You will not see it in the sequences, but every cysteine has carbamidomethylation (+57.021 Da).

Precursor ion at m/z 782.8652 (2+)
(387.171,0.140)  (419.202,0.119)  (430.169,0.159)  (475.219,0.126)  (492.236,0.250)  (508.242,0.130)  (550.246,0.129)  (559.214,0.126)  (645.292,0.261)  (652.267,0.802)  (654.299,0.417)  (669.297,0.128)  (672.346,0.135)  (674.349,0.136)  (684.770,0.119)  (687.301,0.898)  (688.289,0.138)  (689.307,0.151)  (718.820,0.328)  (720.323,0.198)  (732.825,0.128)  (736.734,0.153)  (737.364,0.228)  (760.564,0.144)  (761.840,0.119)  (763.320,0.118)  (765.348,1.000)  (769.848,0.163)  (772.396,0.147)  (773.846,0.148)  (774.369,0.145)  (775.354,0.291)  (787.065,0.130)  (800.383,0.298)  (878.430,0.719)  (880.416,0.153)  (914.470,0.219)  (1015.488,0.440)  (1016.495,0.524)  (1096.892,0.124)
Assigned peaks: 492.236 [y4], 652.267 [y5 +C], 765.348 [y6 +L], 878.430 [y7 +I], 1015.488 [y8 +H], 654.299 [y10++ +EY], 718.820 [y11++ +E], 550.246 [b4], 687.301 [b5 +H], 800.383 [b6 +I], 645.292 [b10++], 669.297 [b5-H2O], 772.396 [a6], 430.169 [int. EYH], 1016.495 [y8 13C]
ID: KEEYHILCDTTR
Estimated confidence: 99%
Modified residues: only the fixed ones; Elemental formula: C66H105N19O23S; Intensity explained: 63%; Cleavages seen: 8 of 11; Order not shown by the fragments: E3-Y4, D9-T10, T11-R12

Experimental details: Sample conditions: organism: Macaca fascicularis; material: sperm. Proteolysis was carried out with trypsin. The experiment used timsTOF Pro as its mass spectrometer.